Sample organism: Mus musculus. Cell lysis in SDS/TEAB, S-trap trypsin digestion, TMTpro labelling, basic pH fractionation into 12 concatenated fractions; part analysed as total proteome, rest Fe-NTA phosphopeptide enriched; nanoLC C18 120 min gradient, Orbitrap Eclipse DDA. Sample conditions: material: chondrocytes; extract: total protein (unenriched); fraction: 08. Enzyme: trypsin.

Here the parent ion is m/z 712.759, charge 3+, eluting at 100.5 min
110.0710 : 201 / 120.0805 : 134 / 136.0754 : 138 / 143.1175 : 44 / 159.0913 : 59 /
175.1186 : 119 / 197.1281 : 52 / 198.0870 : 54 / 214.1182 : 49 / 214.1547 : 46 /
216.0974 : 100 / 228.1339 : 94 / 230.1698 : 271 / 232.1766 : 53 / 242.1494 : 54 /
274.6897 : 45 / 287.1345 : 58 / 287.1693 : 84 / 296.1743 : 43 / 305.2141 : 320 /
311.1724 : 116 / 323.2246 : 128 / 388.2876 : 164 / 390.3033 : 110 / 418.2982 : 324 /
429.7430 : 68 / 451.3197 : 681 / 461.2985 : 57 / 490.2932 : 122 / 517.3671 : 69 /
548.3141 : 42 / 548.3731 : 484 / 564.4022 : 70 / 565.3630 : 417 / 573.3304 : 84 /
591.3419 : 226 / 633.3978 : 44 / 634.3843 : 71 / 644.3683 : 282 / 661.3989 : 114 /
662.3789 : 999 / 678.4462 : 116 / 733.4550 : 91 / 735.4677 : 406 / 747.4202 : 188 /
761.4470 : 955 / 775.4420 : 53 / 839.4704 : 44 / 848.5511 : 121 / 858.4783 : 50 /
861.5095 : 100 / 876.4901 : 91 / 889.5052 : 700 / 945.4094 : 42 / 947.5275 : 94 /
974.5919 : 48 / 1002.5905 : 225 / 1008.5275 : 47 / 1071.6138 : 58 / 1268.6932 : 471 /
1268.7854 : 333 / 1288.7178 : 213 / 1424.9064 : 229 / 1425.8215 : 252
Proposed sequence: (+304.21)-GQTAVQISQALGLNK(+304.21)
Confidence in the match: 99%
Elemental formula: C81[13C]14H164N22[15N]4O28; Matched intensity: 57%; Backbone bonds with an ion: 11 of 14; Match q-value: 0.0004; Precursor neutral mass: 2135.255 Da
Explained peaks: 451.32 is y(1), 565.36 is y(2), 678.45 is y(3), 735.47 is y(4), 848.55 is y(5), 490.29 is b(2), 591.34 is b(3), 662.38 is b(4), 761.45 is b(5), 889.51 is b(6), 1002.59 is b(7), 1288.72 is b(10), 573.33 is b(3)-H2O, 644.37 is b(4)-H2O, 1071.61 is b(8)-H2O, 634.38 is a(4), 733.46 is a(5), 861.51 is a(6), 974.59 is a(7), 198.09 is int SQ-H2O, 214.15 is int QI-CO, 216.10 is int SQ, 228.13 is int VQ, 242.15 is int QI, 287.13 is int SQA, 305.21 is whole tag